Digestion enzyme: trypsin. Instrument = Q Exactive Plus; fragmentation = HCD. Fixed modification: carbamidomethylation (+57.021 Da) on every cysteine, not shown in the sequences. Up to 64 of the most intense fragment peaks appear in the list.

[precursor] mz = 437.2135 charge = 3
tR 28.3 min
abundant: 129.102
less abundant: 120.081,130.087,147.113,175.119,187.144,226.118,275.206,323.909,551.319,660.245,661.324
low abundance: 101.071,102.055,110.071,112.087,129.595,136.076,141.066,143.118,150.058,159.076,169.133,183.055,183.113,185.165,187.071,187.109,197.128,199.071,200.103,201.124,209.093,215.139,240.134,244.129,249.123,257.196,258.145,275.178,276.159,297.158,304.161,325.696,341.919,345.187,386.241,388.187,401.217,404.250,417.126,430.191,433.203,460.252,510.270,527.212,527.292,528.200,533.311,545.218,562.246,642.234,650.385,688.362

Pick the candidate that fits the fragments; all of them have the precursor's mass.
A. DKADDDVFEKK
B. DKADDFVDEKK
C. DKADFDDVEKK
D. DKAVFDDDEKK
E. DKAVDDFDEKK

Answer A: DKADDDVFEKK.

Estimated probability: 0.99
Peaks accounted for: 147.113 -> y1; 275.206 -> y2; 404.250 -> y3; 551.319 -> y4; 276.159 -> y4^2; 650.385 -> y5; 325.696 -> y5^2; 244.129 -> b2; 430.191 -> b4; 545.218 -> b5; 660.245 -> b6; 129.102 -> y1-H2O; 130.087 -> y1-NH3; 257.196 -> y2-H2O; 129.595 -> y2-NH3^2; 386.241 -> y3-H2O; 533.311 -> y4-H2O; 226.118 -> b2-H2O; 297.158 -> b3-H2O; 527.212 -> b5-H2O; 642.234 -> b6-H2O; 417.126 -> ADDD internal; 102.055 -> E immonium; 120.081 -> F immonium